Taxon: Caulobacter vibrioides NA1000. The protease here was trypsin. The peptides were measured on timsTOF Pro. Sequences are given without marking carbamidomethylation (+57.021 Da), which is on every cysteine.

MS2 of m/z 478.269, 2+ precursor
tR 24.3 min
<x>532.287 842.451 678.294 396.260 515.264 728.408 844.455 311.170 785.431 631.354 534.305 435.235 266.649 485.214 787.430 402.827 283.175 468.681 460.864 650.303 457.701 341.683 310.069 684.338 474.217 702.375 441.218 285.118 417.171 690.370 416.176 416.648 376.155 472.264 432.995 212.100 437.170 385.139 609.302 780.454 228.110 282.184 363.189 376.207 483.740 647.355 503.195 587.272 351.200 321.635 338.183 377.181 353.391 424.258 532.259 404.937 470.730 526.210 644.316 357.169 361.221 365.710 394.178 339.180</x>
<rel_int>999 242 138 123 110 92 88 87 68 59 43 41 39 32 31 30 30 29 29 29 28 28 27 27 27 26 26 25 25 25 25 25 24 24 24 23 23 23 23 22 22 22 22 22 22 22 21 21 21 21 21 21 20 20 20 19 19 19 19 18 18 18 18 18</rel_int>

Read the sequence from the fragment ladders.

The precursor m/z of 478.269 at charge 2+ translates to a neutral mass of 954.523 Da.

With water plus a proton (19.018) as the starting point, the y ladder from the C-terminus reads:
y2 338.183: +319.165 = possibly R + Y
y3 435.235: +97.052 = P
y4 532.287: +97.052 = P
y5 631.354: +99.067 = V
y6 728.408: +97.054 = P
y7 785.431: +57.023 = G
y8 842.451: +57.020 = G
The last y ion falls 113.08 short of MH+, which corresponds to L/I

These singly charged ions give only part of the sequence: LGGPVPP(319.165 Da). L is written for L/I.

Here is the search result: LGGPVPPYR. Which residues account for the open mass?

YR accounts for the 319.165 gap (calc. 319.164).
Calculated mass 954.529 Da; observed 954.523 Da.

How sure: 0.99
Annotation: 532.29 [y4], 842.45 [y8], 396.26 [a5], 515.26 [y4-NH3], 728.41 [y6], 311.17 [int. GGPV], 785.43 [y7], 631.35 [y5], 435.24 [y3], 266.65 [y4++], 351.20 [int. GPVP], 338.18 [y2], 424.26 [b5]